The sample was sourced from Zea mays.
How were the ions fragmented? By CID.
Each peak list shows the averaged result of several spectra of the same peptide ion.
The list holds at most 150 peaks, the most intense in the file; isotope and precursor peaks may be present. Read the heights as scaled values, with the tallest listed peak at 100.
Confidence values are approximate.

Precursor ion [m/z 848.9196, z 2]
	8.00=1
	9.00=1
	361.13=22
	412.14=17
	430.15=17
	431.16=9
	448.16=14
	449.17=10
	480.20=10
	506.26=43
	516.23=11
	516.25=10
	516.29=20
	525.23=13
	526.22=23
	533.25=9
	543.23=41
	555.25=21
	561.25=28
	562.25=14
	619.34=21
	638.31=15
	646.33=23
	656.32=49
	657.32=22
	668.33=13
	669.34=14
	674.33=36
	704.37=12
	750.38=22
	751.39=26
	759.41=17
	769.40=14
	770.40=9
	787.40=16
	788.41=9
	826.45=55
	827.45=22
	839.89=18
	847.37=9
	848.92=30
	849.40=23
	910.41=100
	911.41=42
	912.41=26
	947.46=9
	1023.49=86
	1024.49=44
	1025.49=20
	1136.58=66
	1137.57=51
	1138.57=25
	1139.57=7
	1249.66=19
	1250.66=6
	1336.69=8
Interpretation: GTDSSILLC(+57.02)MLDMIK (prob. 0.99)
PTMs: carbamidomethylation on C9; Elemental formula: C71H125N17O24S3; Monoisotopic mass: 1695.8246 Da; Share of listed intensity explained: 75%; Bonds covered: 8 of 14; Order not shown by the fragments: G1-S4, D12-K15
Fragment ions:
y4 506.26
y5 619.34
y6 750.38
y7 910.41
y8 1023.49
y9 1136.58
y10 1249.66
y11 1336.69
b4 361.13
b5 448.16
b6 561.25
b7 674.33
b8 787.40
b5-H2O 430.15
b6-H2O 543.23
b7-H2O 656.32
b8-H2O 769.40
a6 533.25
a7 646.33
a8 759.41
p-H2O++ 839.89
p++ 848.92
b5-H2O isotope 431.16
b6 isotope 562.25
b7-H2O isotope 657.32
b8-H2O isotope 770.40
b8 isotope 788.41
y7 isotope 911.41
y7 2nd isotope 912.41
y8 isotope 1024.49
y8 2nd isotope 1025.49
y9 isotope 1137.57
y9 2nd isotope 1138.57
y9 3rd isotope 1139.57
y10 isotope 1250.66